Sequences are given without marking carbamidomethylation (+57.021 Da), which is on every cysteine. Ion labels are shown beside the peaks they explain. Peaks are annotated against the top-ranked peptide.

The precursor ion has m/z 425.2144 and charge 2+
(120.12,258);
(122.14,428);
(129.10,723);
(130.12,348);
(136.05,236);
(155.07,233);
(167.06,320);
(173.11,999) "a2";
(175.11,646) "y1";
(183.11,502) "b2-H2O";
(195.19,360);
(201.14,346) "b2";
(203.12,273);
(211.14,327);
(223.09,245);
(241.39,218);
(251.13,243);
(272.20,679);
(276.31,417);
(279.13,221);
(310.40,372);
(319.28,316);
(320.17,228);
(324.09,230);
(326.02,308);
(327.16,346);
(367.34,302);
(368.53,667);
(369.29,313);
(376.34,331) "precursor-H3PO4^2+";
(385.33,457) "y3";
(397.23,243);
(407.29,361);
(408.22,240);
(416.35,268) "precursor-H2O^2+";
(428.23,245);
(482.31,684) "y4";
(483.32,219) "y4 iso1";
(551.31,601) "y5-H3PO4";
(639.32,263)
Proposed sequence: TVS[+79.9663]PPIR
Chance of being right: 0.65
Other contenders: LSS[+79.9663]PPLR 0.05
More than one peptide fits the precursor and some of the fragments.

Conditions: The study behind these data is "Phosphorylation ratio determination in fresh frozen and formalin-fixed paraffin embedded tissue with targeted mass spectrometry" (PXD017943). Species sampled: Homo sapiens. Experimental condition: material: formalin-fixed paraffin-embedded brain tissue; clinical group: normal brain. These spectra were measured on Orbitrap Fusion Lumos. Low-resolution MS/MS; allow 0.5 m/z on fragment masses.